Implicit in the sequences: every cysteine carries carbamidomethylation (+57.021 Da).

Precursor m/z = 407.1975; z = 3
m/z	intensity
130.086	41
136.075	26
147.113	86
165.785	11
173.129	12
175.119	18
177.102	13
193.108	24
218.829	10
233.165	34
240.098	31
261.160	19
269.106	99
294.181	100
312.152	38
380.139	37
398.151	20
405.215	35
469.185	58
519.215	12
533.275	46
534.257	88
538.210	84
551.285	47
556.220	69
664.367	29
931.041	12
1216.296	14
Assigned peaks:
| m/z | ion |
|---|---|
| 147.113 | y1 |
| 294.181 | y2 |
| 551.285 | y4 |
| 664.367 | y5 |
| 269.106 | b2 |
| 398.151 | b3 |
| 469.185 | b4 |
| 556.220 | b5 |
| 130.086 | y1-NH3 |
| 405.215 | y3-H2O |
| 533.275 | y4-H2O |
| 534.257 | y4-NH3 |
| 380.139 | b3-H2O |
| 538.210 | b5-H2O |
First choice: HMEASLQEFK
P(correct): 99%
Modifications: none
Monoisotopic mass: 1218.5703 Da
Error: +0.3 ppm
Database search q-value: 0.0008
Protein: Insulin-like growth factor-binding protein 5 (Igfbp5, Q07079)
Species: Mus musculus
Precursor neutral mass: 1218.571 Da
Order taken from the database: H1-M2, Q7-E8

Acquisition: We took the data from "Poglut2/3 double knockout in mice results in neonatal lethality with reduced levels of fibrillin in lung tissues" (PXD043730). Origin (species): Mus musculus. Protein cleavage by trypsin. Fragmentation by HCD; spectra measured on Q Exactive.